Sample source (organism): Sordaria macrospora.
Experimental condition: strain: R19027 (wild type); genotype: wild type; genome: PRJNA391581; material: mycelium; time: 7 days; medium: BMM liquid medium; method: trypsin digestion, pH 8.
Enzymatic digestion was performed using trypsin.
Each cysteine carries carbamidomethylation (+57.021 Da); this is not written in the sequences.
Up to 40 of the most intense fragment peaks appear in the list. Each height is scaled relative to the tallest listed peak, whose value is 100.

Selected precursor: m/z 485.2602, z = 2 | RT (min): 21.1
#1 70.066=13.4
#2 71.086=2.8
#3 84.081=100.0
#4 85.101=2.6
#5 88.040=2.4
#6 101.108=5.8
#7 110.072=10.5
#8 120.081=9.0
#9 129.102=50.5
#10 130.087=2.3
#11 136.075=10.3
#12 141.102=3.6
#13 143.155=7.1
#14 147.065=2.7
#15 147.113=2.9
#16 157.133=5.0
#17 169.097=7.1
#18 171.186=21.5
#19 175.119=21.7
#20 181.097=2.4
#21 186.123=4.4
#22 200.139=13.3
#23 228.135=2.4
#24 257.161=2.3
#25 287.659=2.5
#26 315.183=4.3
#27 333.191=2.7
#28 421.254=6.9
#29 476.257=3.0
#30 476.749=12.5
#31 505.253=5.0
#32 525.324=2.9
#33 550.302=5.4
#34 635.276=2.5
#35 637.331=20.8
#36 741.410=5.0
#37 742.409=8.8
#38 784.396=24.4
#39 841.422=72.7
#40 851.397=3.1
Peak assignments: 175.119 = y1, 421.254 = y3, 550.302 = y4, 637.331 = y5, 784.396 = y6, 841.422 = y7, 186.123 = b2, 333.191 = b3, 257.161 = y2-NH3, 169.097 = b2-NH3, 315.183 = b3-H2O, 101.108 = a1, 476.257 = precursor-H2O++, 476.749 = precursor-NH3++, 84.081 = imm(K-NH3), 120.081 = imm(F)
Peptide matches:
* KGFSEFVR [99%]
Modifications: none
Error: -2.2 ppm
Intensity explained: 62%
Backbone bonds with an ion: 6 of 7
Protein: Uncharacterized protein (SMACR_00428, A0A8S8ZR55)
Organism: Sordaria macrospora
Measured neutral mass: 968.506 Da